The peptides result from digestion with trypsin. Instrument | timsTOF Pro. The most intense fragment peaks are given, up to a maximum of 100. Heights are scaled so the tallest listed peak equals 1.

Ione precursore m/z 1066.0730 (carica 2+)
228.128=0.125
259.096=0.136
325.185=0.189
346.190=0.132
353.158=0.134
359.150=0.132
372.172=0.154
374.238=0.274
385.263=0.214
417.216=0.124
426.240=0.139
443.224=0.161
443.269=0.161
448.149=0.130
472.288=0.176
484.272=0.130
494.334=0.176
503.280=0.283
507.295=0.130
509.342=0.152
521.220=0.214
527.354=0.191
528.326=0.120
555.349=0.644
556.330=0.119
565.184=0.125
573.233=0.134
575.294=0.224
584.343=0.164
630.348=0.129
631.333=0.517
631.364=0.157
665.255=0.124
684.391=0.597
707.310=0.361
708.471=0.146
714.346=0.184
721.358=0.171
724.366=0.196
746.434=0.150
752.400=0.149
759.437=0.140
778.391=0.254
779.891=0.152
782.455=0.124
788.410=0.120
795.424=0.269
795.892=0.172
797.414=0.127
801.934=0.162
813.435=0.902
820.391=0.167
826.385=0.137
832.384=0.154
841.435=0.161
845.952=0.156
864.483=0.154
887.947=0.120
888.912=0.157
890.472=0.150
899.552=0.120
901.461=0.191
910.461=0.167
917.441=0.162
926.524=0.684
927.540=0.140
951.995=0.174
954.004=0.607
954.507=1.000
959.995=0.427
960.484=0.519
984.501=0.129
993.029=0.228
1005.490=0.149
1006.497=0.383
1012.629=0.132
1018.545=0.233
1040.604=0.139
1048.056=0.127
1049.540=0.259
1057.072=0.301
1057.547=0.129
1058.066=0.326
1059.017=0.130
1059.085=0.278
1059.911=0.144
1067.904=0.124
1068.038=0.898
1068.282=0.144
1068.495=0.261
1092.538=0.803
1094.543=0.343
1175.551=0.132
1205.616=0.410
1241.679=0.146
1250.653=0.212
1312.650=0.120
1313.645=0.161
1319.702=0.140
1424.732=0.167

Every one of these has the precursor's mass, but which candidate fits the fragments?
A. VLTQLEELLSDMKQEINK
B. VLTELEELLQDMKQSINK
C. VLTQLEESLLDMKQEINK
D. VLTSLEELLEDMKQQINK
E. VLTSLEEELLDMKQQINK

A, namely VLTQLEELLSDMKQEINK. Match counts for b and y ions: 16 for A, 6 for B, 13 for C, 4 for D and 5 for E.

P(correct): 99%
Peak identities: 374.238 y3, 503.280 y4, 631.333 y5, 759.437 y6, 890.472 y7, 1005.490 y8, 1092.538 y9, 1205.616 y10, 724.366 y12²⁺, 959.995 y16²⁺, 555.349 b5, 684.391 b6, 813.435 b7, 926.524 b8, 1241.679 b11, 993.029 b17²⁺, 779.891 y13-H2O²⁺, 795.424 b7-H2O, 984.501 b17-NH3²⁺, 527.354 a5, 1057.072 precursor-H2O²⁺, 1057.547 precursor-NH3²⁺